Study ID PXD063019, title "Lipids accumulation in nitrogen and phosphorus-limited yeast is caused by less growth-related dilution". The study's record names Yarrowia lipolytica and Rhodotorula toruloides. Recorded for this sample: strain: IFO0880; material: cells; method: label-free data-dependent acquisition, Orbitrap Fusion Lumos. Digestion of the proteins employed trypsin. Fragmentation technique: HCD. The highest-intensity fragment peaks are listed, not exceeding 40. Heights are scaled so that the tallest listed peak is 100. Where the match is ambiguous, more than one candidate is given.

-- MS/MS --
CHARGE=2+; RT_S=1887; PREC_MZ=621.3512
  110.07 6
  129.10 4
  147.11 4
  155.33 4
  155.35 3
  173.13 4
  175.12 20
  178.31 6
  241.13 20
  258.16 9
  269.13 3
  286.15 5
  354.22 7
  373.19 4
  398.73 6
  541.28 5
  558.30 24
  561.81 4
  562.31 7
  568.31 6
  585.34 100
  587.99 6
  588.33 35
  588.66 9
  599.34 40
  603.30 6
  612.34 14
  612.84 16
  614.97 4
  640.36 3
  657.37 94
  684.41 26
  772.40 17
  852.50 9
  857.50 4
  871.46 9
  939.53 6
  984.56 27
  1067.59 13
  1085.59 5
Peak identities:
  175.12 y_1 +R
  558.30 y_5
  657.37 y_6 +V
  772.40 y_7 +D
  871.46 y_8 +V
  984.56 y_9 +L
  258.16 b_2 +TR
  585.34 b_5 +LVD
  684.41 b_6 +V
  852.50 b_8 +PA
  939.53 b_9 +S
  1067.59 b_10 +Q
  286.15 y_2-NH3
  373.19 y_3-NH3
  541.28 y_5-NH3
  562.31 y_10-NH3^2+
  241.13 b_2-NH3
  354.22 b_3-NH3
  568.31 b_5-NH3
  612.34 p-H2O^2+
  612.84 p-NH3^2+
Best candidate: TRLVDVPASQR (0.99)
Modifications: none
Precursor mass error: -0.8 ppm
Matched intensity: 73%
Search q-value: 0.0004
Observed mass: 1240.688 Da
Order not shown by the fragments: T1-R2, P7-A8